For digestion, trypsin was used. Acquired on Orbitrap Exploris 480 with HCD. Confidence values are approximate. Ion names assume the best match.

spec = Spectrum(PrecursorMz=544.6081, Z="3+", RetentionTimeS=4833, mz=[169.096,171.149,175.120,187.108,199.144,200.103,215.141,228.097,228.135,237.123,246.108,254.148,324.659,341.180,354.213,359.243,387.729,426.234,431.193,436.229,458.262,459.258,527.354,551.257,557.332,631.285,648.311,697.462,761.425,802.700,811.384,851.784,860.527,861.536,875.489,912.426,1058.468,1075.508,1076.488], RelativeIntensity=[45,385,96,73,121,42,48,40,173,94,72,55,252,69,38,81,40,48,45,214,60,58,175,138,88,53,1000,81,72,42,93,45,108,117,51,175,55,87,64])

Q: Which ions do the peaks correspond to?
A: 169.096 = int(VS-H2O); 171.149 = a2; 175.120 = y1; 187.108 = int(VS); 199.144 = b2; 215.141 = int(TL); 228.097 = int(SGT-H2O); 246.108 = int(SGT); 324.659 = y5²⁺; 426.234 = b5-H2O; 436.229 = y3; 551.257 = y4; 557.332 = b6; 631.285 = y5-NH3; 648.311 = y5; 811.384 = y6; 912.426 = y7; 1058.468 = y8-NH3

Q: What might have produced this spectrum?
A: VVSGTLYTYPDNFR
P(correct): 99%

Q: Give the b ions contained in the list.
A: b2 and b6.

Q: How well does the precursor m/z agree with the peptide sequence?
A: The calculated value is m/z 544.6070, and the resulting error is +2.0 ppm.

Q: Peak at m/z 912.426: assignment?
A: mz=912.426; ion=y7; description=the last 7 residues (TYPDNFR), charge 1+

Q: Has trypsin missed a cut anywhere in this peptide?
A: The peptide contains none.